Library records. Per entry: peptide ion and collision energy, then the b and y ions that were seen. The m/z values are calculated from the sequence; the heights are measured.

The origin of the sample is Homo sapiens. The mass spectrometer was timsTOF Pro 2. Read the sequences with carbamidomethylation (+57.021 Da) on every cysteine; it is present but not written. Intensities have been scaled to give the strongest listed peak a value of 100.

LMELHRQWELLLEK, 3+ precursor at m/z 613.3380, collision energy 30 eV
245.132 (68) b2
276.155 (40) y2
374.174 (10) b3
389.239 (41) y3
454.742 (41) b7^2
547.782 (9) b8^2
615.408 (26) y5
732.920 (36) y11^2
797.441 (100) y12^2
862.961 (19) y13^2
1449.767 (30) b11

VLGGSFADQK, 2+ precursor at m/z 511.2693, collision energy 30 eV
213.160 (6) b2
275.171 (65) y2
390.198 (64) y3
461.235 (79) y4
608.304 (30) y5
695.336 (39) y6
752.357 (20) y7
809.379 (100) y8
922.463 (38) y9

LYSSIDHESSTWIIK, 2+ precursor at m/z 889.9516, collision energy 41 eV
260.197 (58) y2
277.155 (34) b2
364.187 (12) b3
373.281 (41) y3
559.360 (50) y4
564.303 (26) b5
679.330 (100) b6
747.440 (94) y6
816.389 (12) b7
834.472 (12) y7
945.431 (20) b8
1032.463 (29) b9
1119.495 (52) b10
1215.600 (52) y10
1220.543 (41) b11
1406.622 (15) b12

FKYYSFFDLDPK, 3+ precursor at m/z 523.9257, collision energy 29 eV
244.166 (100) y2
472.277 (22) y4
587.304 (10) y5
689.329 (45) b5
734.372 (26) y6
836.398 (10) b6
968.472 (13) y8

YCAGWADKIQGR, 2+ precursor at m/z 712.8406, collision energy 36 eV
232.140 (100) y2
324.101 (68) b2
360.199 (25) y3
395.138 (74) b3
452.160 (38) b4
473.283 (52) y4
601.378 (43) y5
638.239 (27) b5
716.405 (27) y6
787.442 (58) y7
973.521 (61) y8
1030.543 (35) y9
1101.580 (33) y10
1261.611 (38) y11

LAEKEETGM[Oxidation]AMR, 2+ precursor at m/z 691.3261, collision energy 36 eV
314.171 (5) b3
377.197 (24) y3
442.266 (24) b4
524.232 (36) y4
571.309 (33) b5
581.253 (57) y5
682.301 (30) y6
700.351 (12) b6
801.399 (10) b7
811.344 (100) y7
940.386 (76) y8
1068.481 (5) y9
1197.524 (5) y10

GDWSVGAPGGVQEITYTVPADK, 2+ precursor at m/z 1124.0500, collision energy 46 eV
262.140 (38) y2
333.177 (34) y3
359.135 (47) b3
430.230 (100) y4
446.167 (30) b4
529.298 (71) y5
545.235 (53) b5
602.257 (43) b6
630.346 (7) y6
673.294 (70) b7
770.347 (7) b8
793.409 (17) y7
827.368 (34) b9
894.457 (23) y8
1007.541 (24) y9
1240.559 (32) b13
1264.642 (20) y11
1363.710 (20) y12
1420.732 (27) y13
1454.691 (7) b15
1477.753 (20) y14
1574.806 (84) y15
1645.843 (31) y16

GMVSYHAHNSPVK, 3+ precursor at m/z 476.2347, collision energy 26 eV
246.181 (100) y2
343.234 (8) y3
430.266 (38) y4
445.236 (68) y8^2
499.219 (10) b9^2
526.767 (47) y9^2
544.309 (30) y5
570.283 (20) y10^2
591.261 (8) b11^2
619.817 (60) y11^2
640.796 (37) b12^2
681.368 (62) y6
746.329 (36) b7
752.405 (42) y7
889.464 (49) y8

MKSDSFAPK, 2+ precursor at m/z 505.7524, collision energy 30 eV
244.166 (100) y2
260.143 (52) b2
462.202 (11) b4
462.271 (11) y4
549.303 (43) y5
696.302 (27) b6
751.362 (66) y7
879.457 (22) y8

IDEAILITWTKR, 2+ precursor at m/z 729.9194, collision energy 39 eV
229.118 (12) b2
303.214 (24) y2
358.161 (34) b3
404.262 (47) y3
429.198 (54) b4
542.282 (100) b5
590.341 (34) y4
655.366 (15) b6
691.389 (44) y5
804.473 (33) y6
869.498 (5) b8
917.557 (63) y7
1030.641 (29) y8
1101.678 (21) y9
1230.720 (7) y10
1345.747 (19) y11

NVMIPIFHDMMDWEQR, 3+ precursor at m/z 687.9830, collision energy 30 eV
214.119 (16) b2
303.178 (33) y2
345.159 (52) b3
432.220 (48) y3
458.243 (20) b4
555.296 (15) b5
618.299 (20) y4
624.250 (45) y9^2
697.784 (37) y10^2
733.326 (13) y5
754.326 (21) y11^2
802.853 (100) y12^2
859.395 (50) y13^2
864.367 (14) y6
924.915 (26) y14^2
974.449 (6) y15^2
995.407 (6) y7
1110.434 (24) y8
1247.493 (15) y9
1394.562 (18) y10
1507.646 (29) y11

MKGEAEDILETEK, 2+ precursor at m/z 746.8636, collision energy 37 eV
260.143 (36) b2
276.155 (32) y2
377.203 (37) y3
446.207 (28) b4
506.246 (70) y4
517.244 (64) b5
619.330 (47) y5
646.286 (79) b6
732.414 (28) y6
761.313 (74) b7
847.441 (14) y7
874.398 (28) b8
976.483 (76) y8
987.482 (16) b9
1047.521 (67) y9
1116.524 (57) b10
1176.563 (71) y10
1233.584 (100) y11
1361.679 (16) y12

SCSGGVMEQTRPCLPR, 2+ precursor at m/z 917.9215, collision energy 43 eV
272.172 (45) y2
545.286 (63) y4
548.213 (32) b6
642.339 (39) y5
798.440 (18) y6
1193.504 (52) b11
1443.719 (100) y12
1563.671 (39) b14